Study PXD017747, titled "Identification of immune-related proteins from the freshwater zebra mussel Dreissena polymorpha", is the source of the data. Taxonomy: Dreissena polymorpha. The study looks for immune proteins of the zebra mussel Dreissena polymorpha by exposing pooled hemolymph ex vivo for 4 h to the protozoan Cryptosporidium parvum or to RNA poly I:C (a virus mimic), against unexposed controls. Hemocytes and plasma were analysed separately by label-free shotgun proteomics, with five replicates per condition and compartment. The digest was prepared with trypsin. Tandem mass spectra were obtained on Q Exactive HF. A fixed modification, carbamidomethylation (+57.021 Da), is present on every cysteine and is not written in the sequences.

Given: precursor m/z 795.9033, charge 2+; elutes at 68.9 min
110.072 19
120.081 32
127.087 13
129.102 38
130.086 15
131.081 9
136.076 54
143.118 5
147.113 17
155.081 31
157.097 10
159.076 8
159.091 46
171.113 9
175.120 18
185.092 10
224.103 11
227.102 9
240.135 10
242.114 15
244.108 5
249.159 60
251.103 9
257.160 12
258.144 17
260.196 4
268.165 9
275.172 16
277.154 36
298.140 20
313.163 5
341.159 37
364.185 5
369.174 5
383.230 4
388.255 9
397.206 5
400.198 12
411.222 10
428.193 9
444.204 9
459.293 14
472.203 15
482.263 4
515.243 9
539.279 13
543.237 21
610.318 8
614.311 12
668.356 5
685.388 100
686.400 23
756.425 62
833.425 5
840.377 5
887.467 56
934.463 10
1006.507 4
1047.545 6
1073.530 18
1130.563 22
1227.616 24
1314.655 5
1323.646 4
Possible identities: {"LYSPGWMAPEALQK": "99%"}
Theoretical neutral mass: 1589.7912 Da; Precursor mass error: +0.5 ppm; Cleavages seen: 10 of 13; From protein: Protein kinase domain-containing protein (DPMN_108067, A0A9D4K8C6); Protein positions: 347-360; Protein's organism: Dreissena polymorpha
What each peak is:
  127.087 internal-PG-CO
  129.102 y1-H2O
  130.086 y1-NH3
  136.076 imm Y
  147.113 y1
  155.081 internal-PG
  157.097 internal-SP-CO
  159.091 imm W
  185.092 internal-SP
  224.103 internal-SPG-H2O
  227.102 internal-PE
  242.114 internal-SPG
  244.108 internal-GW
  249.159 a2
  251.103 internal-YS
  257.160 y2-H2O
  258.144 y2-NH3
  275.172 y2
  277.154 b2
  298.140 internal-APE
  341.159 internal-PGW
  364.185 b3
  369.174 internal-APEA
  388.255 y3
  411.222 internal-PEAL
  428.193 internal-SPGW
  459.293 y4
  472.203 internal-PGWM
  539.279 internal-PEALQ
  543.237 internal-PGWMA
  614.311 y11^2+
  668.356 y6-NH3
  685.388 y6
  756.425 y7
  887.467 y8
  1130.563 y10
  1227.616 y11
  1314.655 y12